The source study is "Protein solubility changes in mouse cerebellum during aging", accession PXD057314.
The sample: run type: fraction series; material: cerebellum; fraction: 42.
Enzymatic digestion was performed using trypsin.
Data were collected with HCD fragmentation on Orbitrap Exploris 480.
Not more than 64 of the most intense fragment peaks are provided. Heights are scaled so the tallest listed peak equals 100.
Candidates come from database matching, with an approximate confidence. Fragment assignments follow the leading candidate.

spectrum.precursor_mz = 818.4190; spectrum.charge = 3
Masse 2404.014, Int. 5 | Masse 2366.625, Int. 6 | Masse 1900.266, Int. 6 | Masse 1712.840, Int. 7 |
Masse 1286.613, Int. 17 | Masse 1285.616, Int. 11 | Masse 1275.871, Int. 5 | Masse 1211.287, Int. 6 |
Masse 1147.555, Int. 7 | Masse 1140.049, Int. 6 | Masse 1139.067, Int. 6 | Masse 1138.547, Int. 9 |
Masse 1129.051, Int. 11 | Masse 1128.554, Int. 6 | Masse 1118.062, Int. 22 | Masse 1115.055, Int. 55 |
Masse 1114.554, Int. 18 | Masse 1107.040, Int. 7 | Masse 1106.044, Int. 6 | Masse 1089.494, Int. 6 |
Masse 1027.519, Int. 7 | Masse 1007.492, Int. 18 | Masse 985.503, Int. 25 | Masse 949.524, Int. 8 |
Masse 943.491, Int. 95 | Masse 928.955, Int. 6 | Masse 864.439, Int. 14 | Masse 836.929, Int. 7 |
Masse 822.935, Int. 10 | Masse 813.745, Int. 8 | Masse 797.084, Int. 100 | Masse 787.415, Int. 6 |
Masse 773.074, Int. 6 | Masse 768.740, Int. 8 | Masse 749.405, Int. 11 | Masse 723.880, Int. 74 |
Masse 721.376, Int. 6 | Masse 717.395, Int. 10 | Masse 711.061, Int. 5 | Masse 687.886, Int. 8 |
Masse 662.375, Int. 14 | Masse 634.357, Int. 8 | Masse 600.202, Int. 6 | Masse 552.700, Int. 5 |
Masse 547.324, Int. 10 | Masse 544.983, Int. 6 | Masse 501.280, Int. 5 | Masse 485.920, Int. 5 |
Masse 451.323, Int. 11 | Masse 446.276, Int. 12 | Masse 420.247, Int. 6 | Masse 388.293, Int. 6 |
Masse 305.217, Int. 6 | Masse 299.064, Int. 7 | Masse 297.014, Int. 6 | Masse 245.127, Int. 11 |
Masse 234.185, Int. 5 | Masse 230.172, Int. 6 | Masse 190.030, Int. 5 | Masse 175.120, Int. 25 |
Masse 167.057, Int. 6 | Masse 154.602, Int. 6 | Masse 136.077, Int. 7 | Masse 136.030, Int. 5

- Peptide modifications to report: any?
  Yes. What should be reported: a TMTpro tag on the N-terminus and oxidation on M13.

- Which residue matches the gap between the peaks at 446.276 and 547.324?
  The spacing of 101.048 matches threonine (T), whose residue mass is 101.048.

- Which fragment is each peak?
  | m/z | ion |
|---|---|
| 175.12 | y1 |
| 446.28 | y4 |
| 547.32 | y5 |
| 634.36 | y6 |
| 1007.49 | y9 |
| 420.25 | b1 |
| 662.38 | b3 |
| 749.41 | b4 |
| 949.52 | b6 |
| 723.88 | b10++ |
| 836.93 | b12++ |
| 245.13 | y2-NH3 |
| 717.40 | y7-CH4SO |
| 943.49 | y9-CH4SO |
| 797.08 | p-CH4SO+++ |
| 305.22 | intact tag |

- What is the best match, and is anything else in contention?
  {"(tmtpro)-DLESLSPREDPEM(ox)STALSR": "near certain, 99%"}

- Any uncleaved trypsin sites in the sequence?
  Total missed: 1 (after R8).